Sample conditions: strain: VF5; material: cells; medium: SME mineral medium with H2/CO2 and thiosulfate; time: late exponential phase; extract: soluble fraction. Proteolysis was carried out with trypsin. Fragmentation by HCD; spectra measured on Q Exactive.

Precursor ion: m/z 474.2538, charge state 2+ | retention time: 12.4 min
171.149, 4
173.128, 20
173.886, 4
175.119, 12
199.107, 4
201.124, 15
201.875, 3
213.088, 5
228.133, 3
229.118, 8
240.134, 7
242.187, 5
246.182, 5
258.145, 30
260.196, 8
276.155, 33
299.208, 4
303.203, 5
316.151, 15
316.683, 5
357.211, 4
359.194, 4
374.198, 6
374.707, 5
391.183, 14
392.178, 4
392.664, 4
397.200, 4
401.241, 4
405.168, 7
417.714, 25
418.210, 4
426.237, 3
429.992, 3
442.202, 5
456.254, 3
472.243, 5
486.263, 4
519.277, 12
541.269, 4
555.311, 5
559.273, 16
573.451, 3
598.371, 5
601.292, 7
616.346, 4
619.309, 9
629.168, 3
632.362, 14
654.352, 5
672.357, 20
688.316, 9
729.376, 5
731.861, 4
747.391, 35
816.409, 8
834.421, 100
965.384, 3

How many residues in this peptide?
A total of 8 residues.

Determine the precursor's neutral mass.
946.493 Da, where the mass equals 2 times (m/z − 1.00728).

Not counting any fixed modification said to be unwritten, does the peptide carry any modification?
The answer is no.

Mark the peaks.
ion	m/z
y2 +EK	276.155
y3 +D	391.183
y4 +K	519.277
y5 +L	632.362
y5^2+	316.683
y6 +D	747.391
y6^2+	374.198
y7 +S	834.421
y7^2+	417.714
b2 +IS	201.124
b3 +D	316.151
b6 +LKD	672.357
y2-H2O	258.145
y6-H2O	729.376
y7-H2O	816.409
b6-H2O	654.352
a2	173.128
internal-DL	229.118
internal-LK	242.187
internal-DLK	357.211
internal-DLKD	472.243

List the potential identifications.
  ISDLKDEK	0.99

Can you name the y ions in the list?
y2, y3, y4, y5, y6 and y7.